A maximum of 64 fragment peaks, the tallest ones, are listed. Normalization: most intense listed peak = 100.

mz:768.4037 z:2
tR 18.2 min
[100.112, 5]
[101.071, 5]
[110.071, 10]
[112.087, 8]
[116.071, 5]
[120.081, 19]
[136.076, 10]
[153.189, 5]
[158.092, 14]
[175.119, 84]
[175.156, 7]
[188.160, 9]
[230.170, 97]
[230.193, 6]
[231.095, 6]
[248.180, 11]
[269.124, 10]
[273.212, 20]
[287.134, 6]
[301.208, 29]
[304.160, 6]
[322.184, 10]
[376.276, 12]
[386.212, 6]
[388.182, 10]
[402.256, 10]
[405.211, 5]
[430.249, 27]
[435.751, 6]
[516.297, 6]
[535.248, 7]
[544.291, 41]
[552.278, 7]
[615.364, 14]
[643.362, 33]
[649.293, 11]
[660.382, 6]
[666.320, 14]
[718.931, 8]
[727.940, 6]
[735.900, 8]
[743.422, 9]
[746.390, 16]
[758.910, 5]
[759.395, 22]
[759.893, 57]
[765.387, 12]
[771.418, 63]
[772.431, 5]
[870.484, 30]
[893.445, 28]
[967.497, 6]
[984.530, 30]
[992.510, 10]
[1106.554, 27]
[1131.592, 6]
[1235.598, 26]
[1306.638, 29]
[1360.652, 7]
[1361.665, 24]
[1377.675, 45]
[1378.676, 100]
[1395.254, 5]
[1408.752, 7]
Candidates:
  (+229.16)-AENVQVNFTER (99%)
Formula: C63[13C]4H107N18[15N]O22 | Mass error: -0.9 ppm | Intensity explained: 68% | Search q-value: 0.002 | Taxon: Gallus gallus | Observed mass: 1534.793 Da | Specificity: one end was not made by the enzyme
Annotation:
[100.112, 5] (?)
[101.071, 5] (imm Q)
[110.071, 10] (?)
[112.087, 8] (imm R-NH3)
[116.071, 5] (?)
[120.081, 19] (imm F)
[136.076, 10] (?)
[153.189, 5] (?)
[158.092, 14] (y1-NH3)
[175.119, 84] (y1)
[175.156, 7] (?)
[188.160, 9] (?)
[230.170, 97] (cleaved tag)
[230.193, 6] (?)
[231.095, 6] (int(TE))
[248.180, 11] (?)
[269.124, 10] (?)
[273.212, 20] (a1)
[287.134, 6] (y2-NH3)
[301.208, 29] (b1)
[304.160, 6] (y2)
[322.184, 10] (?)
[376.276, 12] (?)
[386.212, 6] (?)
[388.182, 10] (y3-NH3)
[402.256, 10] (a2)
[405.211, 5] (y3)
[430.249, 27] (b2)
[435.751, 6] (?)
[516.297, 6] (a3)
[535.248, 7] (y4-NH3)
[544.291, 41] (b3)
[552.278, 7] (y4)
[615.364, 14] (a4)
[643.362, 33] (b4)
[649.293, 11] (y5-NH3)
[660.382, 6] (?)
[666.320, 14] (y5)
[718.931, 8] (?)
[727.940, 6] (?)
[735.900, 8] (?)
[743.422, 9] (a5)
[746.390, 16] (?)
[758.910, 5] (?)
[759.395, 22] (p-H2O++)
[759.893, 57] (p-NH3++)
[765.387, 12] (y6)
[771.418, 63] (b5)
[772.431, 5] (?)
[870.484, 30] (b6)
[893.445, 28] (y7)
[967.497, 6] (b7-NH3)
[984.530, 30] (b7)
[992.510, 10] (y8)
[1106.554, 27] (y9)
[1131.592, 6] (b8)
[1235.598, 26] (y10)
[1306.638, 29] (?)
[1360.652, 7] (?)
[1361.665, 24] (?)
[1377.675, 45] (?)
[1378.676, 100] (?)
[1395.254, 5] (?)
[1408.752, 7] (?)

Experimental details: This one is from Gallus gallus. Sample details: strain: specific-pathogen-free chicken; material: bursa of Fabricius; fraction: 8. Digested with trypsin. Peptides were fragmented with HCD and the spectra were recorded on Q Exactive Plus.